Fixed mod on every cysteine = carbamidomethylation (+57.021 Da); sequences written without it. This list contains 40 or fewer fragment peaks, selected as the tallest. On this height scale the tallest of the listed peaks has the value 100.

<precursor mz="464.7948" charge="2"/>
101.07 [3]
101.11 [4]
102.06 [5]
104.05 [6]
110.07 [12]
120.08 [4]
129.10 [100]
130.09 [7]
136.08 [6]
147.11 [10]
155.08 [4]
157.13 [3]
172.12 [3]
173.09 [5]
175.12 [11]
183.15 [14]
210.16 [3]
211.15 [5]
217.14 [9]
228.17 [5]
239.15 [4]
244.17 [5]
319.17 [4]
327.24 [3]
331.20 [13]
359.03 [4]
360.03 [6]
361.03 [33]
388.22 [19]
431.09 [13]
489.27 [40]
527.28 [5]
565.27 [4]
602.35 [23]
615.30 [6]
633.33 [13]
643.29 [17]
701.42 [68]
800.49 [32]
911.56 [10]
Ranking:
#1 KVVITGPSK - 0.99
Error: -0.3 ppm
Backbone bonds with an ion: 7 of 8
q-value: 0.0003
Organism: Trypanosoma brucei
Neutral mass: 927.575 Da
Order taken from the database: P7-S8
Identified fragments:
147.11	y(1)
331.20	y(3)
388.22	y(4)
489.27	y(5)
602.35	y(6)
701.42	y(7)
800.49	y(8)
228.17	b(2)
327.24	b(3)
129.10	y(1)-H2O
130.09	y(1)-NH3
210.16	b(2)-H2O
211.15	b(2)-NH3
101.11	a(1)
155.08	GP internal

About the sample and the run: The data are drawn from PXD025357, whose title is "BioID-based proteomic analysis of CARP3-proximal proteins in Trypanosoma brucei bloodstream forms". Taxonomy: Trypanosoma brucei. Sample conditions: material: cells; time: bloodstream form. Digest: trypsin. Run on Q Exactive. Fragment peaks have been charge-reduced to 1+ wherever their charge could be determined.